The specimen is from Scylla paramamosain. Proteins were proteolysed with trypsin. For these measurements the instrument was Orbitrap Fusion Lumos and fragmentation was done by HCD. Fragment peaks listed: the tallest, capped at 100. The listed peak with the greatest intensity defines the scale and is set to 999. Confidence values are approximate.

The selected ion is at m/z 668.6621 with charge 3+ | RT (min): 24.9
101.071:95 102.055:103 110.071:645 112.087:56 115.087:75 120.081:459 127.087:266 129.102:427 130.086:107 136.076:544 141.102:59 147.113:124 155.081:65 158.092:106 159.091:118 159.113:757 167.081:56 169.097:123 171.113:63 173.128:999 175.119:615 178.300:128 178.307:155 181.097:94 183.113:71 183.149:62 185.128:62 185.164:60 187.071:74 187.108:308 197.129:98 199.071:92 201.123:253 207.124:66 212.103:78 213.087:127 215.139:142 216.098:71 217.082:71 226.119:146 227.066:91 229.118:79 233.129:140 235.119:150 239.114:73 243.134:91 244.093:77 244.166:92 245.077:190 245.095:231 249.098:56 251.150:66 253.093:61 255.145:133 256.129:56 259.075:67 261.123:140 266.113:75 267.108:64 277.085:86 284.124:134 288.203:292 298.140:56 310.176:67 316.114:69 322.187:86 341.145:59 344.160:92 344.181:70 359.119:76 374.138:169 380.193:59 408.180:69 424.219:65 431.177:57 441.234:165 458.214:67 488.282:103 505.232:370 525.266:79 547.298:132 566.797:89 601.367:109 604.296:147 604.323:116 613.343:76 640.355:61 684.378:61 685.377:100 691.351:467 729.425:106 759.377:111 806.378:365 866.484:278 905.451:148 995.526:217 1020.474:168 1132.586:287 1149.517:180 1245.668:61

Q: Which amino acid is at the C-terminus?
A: Arginine, written R.

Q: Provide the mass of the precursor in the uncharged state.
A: Applying (m/z − 1.00728) × 3 yields 2002.964 Da.

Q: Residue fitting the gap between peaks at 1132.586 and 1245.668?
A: With a residue mass of 113.084, leucine or isoleucine (L/I) matches the gap of 113.082.

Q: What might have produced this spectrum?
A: SLEDDQALHEHQIAELR
How sure: 0.99

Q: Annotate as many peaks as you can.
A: 173.13 (a2), 110.07 (immonium H), 175.12 (y1), 505.23 (b9++), 288.20 (y2), 1132.59 (y9), 866.48 (y7), 201.12 (b2), 995.53 (y8), 601.37 (y5), 729.43 (y6), 158.09 (y1-NH3), 488.28 (y4), 102.06 (immonium E), 101.07 (immonium Q), 566.80 (y9++), 322.19 (int ALH), 359.12 (int DDQ), 183.11 (b2-H2O), 1245.67 (y10), 380.19 (int LHE), 112.09 (immonium R-NH3)

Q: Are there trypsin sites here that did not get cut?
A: There are none.

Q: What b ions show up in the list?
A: b2 and b9.

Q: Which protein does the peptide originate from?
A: Myosin motor domain-containing protein (O3P69_018921, A0AAW0SHC1), residues 842 to 858.